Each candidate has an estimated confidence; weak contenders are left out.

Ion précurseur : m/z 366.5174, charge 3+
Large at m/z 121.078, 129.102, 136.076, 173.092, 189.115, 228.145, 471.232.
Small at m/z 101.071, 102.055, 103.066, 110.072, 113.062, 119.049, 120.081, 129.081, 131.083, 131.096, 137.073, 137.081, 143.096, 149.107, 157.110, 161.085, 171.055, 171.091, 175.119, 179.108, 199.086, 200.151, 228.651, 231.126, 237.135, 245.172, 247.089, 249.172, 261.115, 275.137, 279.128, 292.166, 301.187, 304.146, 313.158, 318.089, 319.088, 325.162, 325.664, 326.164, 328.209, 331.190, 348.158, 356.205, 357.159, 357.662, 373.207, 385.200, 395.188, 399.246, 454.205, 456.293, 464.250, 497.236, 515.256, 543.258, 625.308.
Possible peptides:
#1 RAQDYYKPG, probability 99%
PTMs: none
Matched intensity: 32%
Backbone bonds with an ion: 6 of 8
Peptide ends: one end was not made by the enzyme
Residues the ladder does not order: R1-A2, P8-G9
Annotation: [(101.071, "Q immonium"), (136.076, "Y immonium"), (137.081, "Y immonium isotope"), (173.092, "y2+"), (200.151, "a2+"), (228.145, "b2+"), (301.187, "y3+"), (328.209, "a3+"), (356.205, "b3+"), (454.205, "b4-NH3+"), (464.250, "y4+"), (471.232, "b4+")]

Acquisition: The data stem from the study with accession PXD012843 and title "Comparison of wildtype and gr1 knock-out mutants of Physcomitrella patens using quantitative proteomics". The specimen is from Physcomitrium patens. The sample: material: protonema; treatment: low light; mixed genotypes: wild type background (plastid roGFP2 sensor line) and gr1 knockout. The digestion used trypsin. Acquisition details: instrument Q Exactive, fragmentation HCD.